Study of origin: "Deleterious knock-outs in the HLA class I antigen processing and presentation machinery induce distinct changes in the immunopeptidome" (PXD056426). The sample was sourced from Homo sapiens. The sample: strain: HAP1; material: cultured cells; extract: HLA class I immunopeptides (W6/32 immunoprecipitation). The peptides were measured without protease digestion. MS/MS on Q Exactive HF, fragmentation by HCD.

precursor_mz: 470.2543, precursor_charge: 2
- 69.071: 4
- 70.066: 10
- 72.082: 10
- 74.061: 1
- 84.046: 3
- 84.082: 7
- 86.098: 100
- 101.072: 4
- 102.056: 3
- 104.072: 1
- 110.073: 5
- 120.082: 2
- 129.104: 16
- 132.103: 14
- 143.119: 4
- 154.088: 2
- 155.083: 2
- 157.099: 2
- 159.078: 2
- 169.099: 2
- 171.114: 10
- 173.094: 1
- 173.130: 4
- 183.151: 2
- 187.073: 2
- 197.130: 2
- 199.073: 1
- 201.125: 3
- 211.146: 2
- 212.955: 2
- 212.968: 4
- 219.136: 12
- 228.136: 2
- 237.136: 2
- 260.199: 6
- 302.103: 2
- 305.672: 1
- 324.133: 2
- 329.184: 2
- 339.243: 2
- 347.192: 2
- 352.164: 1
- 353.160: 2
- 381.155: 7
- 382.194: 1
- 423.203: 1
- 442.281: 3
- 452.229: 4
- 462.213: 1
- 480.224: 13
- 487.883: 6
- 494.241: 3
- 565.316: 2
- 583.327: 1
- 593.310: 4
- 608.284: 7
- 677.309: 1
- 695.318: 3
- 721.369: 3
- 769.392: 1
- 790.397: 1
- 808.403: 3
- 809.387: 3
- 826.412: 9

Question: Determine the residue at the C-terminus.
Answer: Leucine or isoleucine (L/I)

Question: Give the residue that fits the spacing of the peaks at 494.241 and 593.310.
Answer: Observed 99.069, residue mass 99.068, matched to valine (V).

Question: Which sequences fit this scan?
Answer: IGADHVQSL 0.99

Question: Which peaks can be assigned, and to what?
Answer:
immonium L/I 86.098
y1 132.103
int(DHVQ) 480.224
y2 219.136
immonium V 72.082
b2 171.114
y8 826.412
int(GADH) 381.155
immonium H 110.073
b6 593.310
int(HVQS) 452.229
immonium Q 101.072
a2 143.119
b5 494.241
immonium Q-17 84.046
y2-18 201.125
b7 721.369
y8-17 809.387
b8 808.403
int(HV) 237.136
int(VQ) 228.136
y3-18 329.184
y5-18 565.316
int(AD-28) 159.078
int(AD) 187.073
int(ADH) 324.133
y3 347.192
int(DHV) 352.164
int(ADHV) 423.203
y5 583.327
b8-18 790.397
y7 769.392

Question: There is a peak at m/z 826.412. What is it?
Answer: The annotation at m/z 826.412 is y8, which stands for the last 8 residues (GADHVQSL), charge 1+.

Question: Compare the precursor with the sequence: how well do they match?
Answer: The mass error is +12.7 ppm, as the calculated m/z is 470.2483.